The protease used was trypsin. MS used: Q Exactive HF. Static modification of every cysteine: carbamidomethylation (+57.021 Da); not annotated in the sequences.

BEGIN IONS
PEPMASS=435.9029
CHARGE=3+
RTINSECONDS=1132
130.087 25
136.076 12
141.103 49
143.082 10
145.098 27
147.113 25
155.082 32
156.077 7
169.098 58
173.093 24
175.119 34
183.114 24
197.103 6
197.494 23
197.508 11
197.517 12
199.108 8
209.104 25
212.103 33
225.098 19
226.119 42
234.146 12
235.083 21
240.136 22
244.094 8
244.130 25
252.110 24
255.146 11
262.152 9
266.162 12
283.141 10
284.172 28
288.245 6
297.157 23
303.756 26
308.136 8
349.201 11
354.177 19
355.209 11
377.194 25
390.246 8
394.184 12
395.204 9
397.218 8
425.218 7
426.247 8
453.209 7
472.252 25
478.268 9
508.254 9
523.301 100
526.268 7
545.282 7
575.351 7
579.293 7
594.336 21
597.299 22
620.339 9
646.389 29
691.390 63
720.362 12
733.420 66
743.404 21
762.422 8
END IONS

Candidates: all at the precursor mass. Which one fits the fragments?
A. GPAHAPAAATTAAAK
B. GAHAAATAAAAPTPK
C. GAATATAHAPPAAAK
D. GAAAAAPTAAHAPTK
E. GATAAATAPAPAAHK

E, that is, GATAAATAPAPAAHK.

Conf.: very high
Assigned peaks: y1-NH3 = 130.09, y1 = 147.11, b3-H2O = 212.10, internal ATA-H2O = 226.12, internal APA = 240.14, internal ATA = 244.13, y5 2+ = 262.15, y2-H2O = 266.16, b4-H2O = 283.14, y2 = 284.17, b5-H2O = 354.18, y3 = 355.21, internal PAAH = 377.19, b6-H2O = 425.22, y4 = 426.25, y5 = 523.30, b7-H2O = 526.27, internal PAPAAH = 545.28, y6 = 594.34, b8-H2O = 597.30, y7 = 691.39, y8 = 762.42